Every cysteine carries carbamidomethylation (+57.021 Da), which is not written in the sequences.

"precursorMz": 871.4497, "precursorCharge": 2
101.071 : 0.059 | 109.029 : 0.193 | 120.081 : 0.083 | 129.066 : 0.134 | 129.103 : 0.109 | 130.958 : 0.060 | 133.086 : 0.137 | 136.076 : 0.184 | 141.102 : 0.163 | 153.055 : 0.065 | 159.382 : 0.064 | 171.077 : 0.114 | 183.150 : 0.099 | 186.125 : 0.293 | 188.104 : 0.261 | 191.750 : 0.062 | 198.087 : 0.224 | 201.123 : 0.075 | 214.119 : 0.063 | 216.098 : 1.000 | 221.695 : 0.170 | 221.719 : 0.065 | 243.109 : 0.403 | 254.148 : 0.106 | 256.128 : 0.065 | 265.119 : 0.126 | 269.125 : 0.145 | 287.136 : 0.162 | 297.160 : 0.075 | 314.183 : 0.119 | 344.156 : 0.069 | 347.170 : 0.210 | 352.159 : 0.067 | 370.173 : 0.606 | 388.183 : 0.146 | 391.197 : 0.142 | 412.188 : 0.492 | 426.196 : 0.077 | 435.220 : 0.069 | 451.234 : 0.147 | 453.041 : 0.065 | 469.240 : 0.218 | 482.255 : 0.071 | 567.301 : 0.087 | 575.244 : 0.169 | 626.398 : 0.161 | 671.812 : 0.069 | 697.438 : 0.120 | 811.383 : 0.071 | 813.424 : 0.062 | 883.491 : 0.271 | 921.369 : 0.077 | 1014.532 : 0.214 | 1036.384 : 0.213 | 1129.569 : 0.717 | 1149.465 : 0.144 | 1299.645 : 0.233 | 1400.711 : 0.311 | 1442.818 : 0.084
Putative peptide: GANVTGIDMGEAPLAVAR
Assignment confidence: very likely
PTMs: none
Formula: C73H124N22O25S
Theoretical neutral mass: 1740.8829 Da
Explained intensity: 24%
Backbone bonds with an ion: 8 of 17
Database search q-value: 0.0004
Measured neutral mass: 1740.885 Da
Assignments:
1129.57	y11
243.11	b3
1400.71	y14
883.49	y9
1014.53	y10
626.40	y6
129.07	b2
697.44	y7
426.20	b5-NH3
101.07	a2

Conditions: Cleavage enzyme: trypsin. The peptides were measured on Orbitrap Fusion. Where isotope peaks gave a fragment's charge, it was converted to its singly charged m/z.